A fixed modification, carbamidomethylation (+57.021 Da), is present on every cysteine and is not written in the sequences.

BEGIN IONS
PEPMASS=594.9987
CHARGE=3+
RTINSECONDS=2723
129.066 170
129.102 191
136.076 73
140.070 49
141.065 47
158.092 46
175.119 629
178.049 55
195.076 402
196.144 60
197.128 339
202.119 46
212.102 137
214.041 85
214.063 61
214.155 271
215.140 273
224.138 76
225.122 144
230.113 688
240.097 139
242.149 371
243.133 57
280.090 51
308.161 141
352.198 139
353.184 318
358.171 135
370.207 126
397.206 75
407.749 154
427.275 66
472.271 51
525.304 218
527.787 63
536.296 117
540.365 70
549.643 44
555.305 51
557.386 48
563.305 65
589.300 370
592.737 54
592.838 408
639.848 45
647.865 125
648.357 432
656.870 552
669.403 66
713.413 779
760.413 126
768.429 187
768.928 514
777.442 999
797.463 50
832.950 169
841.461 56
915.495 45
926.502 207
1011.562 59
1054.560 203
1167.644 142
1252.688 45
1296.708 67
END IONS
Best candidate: TQQIQLQEQEIIRR (0.99)
Chemical formula: C75H131N25O25; Mass error: -0.3 ppm; Intensity explained: 70%; Bonds covered: 10 of 13; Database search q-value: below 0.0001; Precursor neutral mass: 1781.974 Da; Order not fixed by the main ion series: Q9-E10, I11-R13
Identified fragments: 158.092 = y1-NH3, 175.119 = y1, 202.119 = a2, 212.102 = b2-H2O, 214.155 = int. QI-CO, 215.140 = int. EI-CO, 225.122 = int. EI-H2O, 230.113 = b2, 242.149 = int. QI, 243.133 = int. EI, 358.171 = b3, 370.207 = int. QQI, 407.749 = y6^2+, 427.275 = y3-NH3, 472.271 = y7^2+, 527.787 = y8-NH3^2+, 536.296 = y8^2+, 540.365 = y4-NH3, 557.386 = y4, 592.838 = y9^2+, 647.865 = y10-H2O^2+, 648.357 = y10-NH3^2+, 656.870 = y10^2+, 669.403 = y5-NH3, 713.413 = y11^2+, 768.429 = y12-H2O^2+, 768.928 = y12-NH3^2+, 777.442 = y12^2+, 797.463 = y6-NH3, 832.950 = y13-NH3^2+, 841.461 = y13^2+, 926.502 = y7-NH3, 1054.560 = y8-NH3, 1167.644 = y9-NH3

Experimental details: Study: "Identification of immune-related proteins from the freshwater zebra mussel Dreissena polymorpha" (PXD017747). The sample under study is from Dreissena polymorpha. Digest: trypsin. Instrument used: Q Exactive HF.